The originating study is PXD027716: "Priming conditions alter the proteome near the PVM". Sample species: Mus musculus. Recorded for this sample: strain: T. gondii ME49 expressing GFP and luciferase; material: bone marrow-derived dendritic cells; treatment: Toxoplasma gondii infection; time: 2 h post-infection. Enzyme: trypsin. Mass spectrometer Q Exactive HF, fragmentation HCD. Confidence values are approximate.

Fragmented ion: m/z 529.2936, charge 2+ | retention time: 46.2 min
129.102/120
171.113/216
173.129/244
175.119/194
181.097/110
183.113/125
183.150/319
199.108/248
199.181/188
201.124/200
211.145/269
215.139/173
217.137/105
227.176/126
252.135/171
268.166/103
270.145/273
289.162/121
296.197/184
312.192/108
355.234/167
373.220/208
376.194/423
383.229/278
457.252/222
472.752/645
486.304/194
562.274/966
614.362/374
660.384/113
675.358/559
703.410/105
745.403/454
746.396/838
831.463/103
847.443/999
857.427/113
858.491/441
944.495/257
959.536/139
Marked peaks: 175.119 = y1; 289.162 = y3; 376.194 = y4; 562.274 = y5; 675.358 = y6; 746.396 = y7; 847.443 = y8; 944.495 = y9; 472.752 = y9 2+; 211.145 = b2; 312.192 = b3; 383.229 = b4; 183.150 = a2; 355.234 = a4; 171.113 = PT-CO internal; 181.097 = PT-H2O internal; 199.108 = PT internal; 252.135 = PTA-H2O internal; 270.145 = PTA internal
Match: LPTALWSGGR
Reliability: secure
Mods: none | Elemental formula: C48H76N14O13 | Monoisotopic mass: 1056.5716 Da | Error: +1.0 ppm | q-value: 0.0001 | Neutral mass: 1056.573 Da